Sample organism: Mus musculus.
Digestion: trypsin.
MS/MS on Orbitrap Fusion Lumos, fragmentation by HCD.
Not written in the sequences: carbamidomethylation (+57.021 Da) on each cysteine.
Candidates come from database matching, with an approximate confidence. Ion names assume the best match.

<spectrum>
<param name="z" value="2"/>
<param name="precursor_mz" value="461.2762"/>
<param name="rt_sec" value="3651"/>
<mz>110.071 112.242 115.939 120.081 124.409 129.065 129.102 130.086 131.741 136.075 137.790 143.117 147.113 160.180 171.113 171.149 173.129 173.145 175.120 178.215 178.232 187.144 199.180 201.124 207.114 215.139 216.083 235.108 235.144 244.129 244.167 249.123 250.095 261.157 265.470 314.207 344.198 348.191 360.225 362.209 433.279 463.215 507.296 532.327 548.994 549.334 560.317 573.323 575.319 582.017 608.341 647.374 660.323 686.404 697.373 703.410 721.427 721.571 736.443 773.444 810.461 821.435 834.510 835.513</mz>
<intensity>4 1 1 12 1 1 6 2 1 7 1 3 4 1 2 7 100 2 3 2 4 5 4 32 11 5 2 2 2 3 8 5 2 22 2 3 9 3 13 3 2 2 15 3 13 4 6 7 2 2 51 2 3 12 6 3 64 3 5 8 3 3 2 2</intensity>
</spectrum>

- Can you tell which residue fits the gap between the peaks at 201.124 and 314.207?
  The gap comes to 113.083. The residue that fits is leucine or isoleucine (L/I), residue mass 113.084.

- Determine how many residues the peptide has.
  8 amino acid residues.

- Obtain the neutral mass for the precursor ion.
  Mass (neutral) 920.538 Da, computed as (m/z − 1.00728) × 2.

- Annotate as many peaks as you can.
  173.13 a2, 721.43 y6, 608.34 y5, 201.12 b2, 261.16 y2, 507.30 y4, 360.23 y3, 120.08 Imm-F, 344.20 int(ITF-H2O), 129.10 y1-H2O, 187.14 int(IT-CO), 215.14 int(IT), 249.12 int(TF), 147.11 y1, 314.21 b3, 244.13 y2-NH3, 703.41 y6-H2O, 362.21 int(ITF), 348.19 int(TFV), 834.51 y7, 130.09 y1-NH3

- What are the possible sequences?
  SLITFVNK
Assignment confidence: almost certain, 99%

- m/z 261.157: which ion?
  The ion y2 accounts for m/z 261.157: the last 2 residues (NK), charge 1+.

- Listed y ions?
  y1, y2, y3, y4, y5, y6 and y7.